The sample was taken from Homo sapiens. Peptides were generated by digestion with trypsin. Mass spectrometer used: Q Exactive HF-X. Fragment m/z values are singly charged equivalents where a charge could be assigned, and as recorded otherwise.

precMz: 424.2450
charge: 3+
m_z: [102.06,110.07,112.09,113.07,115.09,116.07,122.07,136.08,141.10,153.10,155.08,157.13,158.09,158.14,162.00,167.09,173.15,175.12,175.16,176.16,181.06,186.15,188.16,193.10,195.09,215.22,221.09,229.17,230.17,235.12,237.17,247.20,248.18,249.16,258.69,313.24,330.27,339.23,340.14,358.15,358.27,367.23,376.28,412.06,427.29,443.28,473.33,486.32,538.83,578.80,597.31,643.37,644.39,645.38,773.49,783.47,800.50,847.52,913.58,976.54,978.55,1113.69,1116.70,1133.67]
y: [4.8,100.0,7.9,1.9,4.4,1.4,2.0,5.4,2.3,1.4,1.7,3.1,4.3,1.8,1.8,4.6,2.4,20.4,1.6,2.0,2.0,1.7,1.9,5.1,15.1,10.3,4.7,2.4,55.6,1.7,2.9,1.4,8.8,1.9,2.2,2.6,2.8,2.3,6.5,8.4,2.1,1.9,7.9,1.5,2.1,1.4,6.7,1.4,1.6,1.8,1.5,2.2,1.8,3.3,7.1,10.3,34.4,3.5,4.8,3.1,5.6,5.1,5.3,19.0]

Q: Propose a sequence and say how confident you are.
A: HGYIPGK[+229.1629]NR
Match confidence: almost certain, 99%

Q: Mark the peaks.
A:
| m/z | ion |
|---|---|
| 110.07 | imm. H |
| 112.09 | imm. R-NH3 |
| 136.08 | imm. Y |
| 155.08 | PG internal |
| 158.09 | y1-NH3 |
| 167.09 | a2 |
| 175.12 | y1 |
| 193.10 | GY-CO internal |
| 195.09 | b2 |
| 221.09 | GY internal |
| 230.17 | intact tag |
| 340.14 | b3-H2O |
| 358.15 | b3 |
| 538.83 | y7^2 |
| 783.47 | y5-NH3 |
| 800.50 | y5 |
| 913.58 | y6 |
| 1133.67 | y8 |

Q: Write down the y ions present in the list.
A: y1, y5, y6, y7 and y8.

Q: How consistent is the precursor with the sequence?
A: The calculated m/z is 424.2454, so the error is -1.0 ppm.

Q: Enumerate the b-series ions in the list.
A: b2 and b3.